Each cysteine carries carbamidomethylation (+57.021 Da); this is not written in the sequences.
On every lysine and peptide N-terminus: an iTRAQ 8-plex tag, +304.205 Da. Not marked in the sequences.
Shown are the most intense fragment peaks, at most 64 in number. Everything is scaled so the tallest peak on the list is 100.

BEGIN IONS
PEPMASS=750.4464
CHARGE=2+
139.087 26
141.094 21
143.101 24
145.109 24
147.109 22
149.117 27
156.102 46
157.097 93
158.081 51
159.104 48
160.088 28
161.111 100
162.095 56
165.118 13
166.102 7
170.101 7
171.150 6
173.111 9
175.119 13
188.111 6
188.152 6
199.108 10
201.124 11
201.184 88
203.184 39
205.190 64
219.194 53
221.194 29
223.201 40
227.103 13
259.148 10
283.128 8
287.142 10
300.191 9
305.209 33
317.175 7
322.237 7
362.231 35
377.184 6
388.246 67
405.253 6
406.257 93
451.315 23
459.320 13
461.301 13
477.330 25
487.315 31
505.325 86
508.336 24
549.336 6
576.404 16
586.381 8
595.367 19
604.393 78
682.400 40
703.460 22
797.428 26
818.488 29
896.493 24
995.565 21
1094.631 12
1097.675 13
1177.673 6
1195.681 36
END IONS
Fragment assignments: cleaved tag 305.209, b1 406.257, y1 451.315, a2 477.330, b2-H2O 487.315, b2 505.325, y2 508.336, a3 576.404, b3-H2O 586.381, y3 595.367, b3 604.393, y4 682.400, b4 703.460, y5 797.428, b5 818.488, y6 896.493, y7 995.565, y8 1094.631
Suggested sequence: TVVVDSSGK - 0.99
Molecular formula: C51[13C]14H114N16[15N]2O21 | Monoisotopic mass: 1498.8816 Da | Error: -2.3 ppm | Backbone bonds with an ion: 8 of 8 | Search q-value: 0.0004 | Stretches of unproven order: none

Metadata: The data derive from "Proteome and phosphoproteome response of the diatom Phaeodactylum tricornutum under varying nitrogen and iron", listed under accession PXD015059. Organism: Phaeodactylum tricornutum. Enzymatic digestion was performed using trypsin. The instrument used was LTQ Orbitrap Velos.